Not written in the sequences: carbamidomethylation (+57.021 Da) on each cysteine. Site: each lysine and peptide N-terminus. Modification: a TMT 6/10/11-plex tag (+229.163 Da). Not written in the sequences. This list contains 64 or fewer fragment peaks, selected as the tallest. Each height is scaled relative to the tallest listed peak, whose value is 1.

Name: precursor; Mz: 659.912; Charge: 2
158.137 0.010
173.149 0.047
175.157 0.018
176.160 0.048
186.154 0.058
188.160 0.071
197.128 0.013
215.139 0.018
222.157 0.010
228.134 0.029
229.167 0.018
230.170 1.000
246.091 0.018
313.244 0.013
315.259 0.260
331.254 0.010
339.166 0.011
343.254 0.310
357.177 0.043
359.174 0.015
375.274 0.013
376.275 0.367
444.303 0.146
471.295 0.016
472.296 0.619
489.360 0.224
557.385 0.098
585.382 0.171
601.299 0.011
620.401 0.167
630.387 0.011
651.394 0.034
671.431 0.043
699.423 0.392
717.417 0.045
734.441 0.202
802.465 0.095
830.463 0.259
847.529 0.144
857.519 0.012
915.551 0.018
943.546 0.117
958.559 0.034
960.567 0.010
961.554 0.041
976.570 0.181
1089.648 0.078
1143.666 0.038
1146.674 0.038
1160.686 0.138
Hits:
#1 LEINMLK, high, 99%
Elemental formula: C54[13C]8H109N11[15N]2O15S
Bond coverage: 6 of 6
From protein: Mitogen-activated protein kinase kinase kinase kinase 4 (MAP4K4, O95819)
Position in protein: 68-74
Taxon: Homo sapiens
Precursor neutral mass: 1317.809 Da
Order taken from the database: none
Annotated peaks: {"y1 +K": 376.275, "y2 +L": 489.360, "y3 +M": 620.401, "y4 +N": 734.441, "y5 +I": 847.529, "y6 +E": 976.570, "b1 +L": 343.254, "b2 +E": 472.296, "b3 +I": 585.382, "b4 +N": 699.423, "b5 +M": 830.463, "b6 +L": 943.546, "y4-NH3": 717.417, "y6-H2O": 958.559, "a1": 315.259, "a2": 444.303, "a3": 557.385, "a4": 671.431, "a5": 802.465, "a6": 915.551, "parent-NH3 2+": 651.394, "internal IN": 228.134, "internal NM": 246.091, "internal EIN-H2O": 339.166, "internal EIN": 357.177, "internal INM": 359.174, "intact tag": 230.170}

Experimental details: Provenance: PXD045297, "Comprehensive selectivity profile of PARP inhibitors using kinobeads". The biological source of the sample is Homo sapiens. The sample: material: lysate mix of HEK293, K-562, HepG2 cells and placenta; method: kinobeads pull-down, TMT labelled. Protein digestion was performed with trypsin.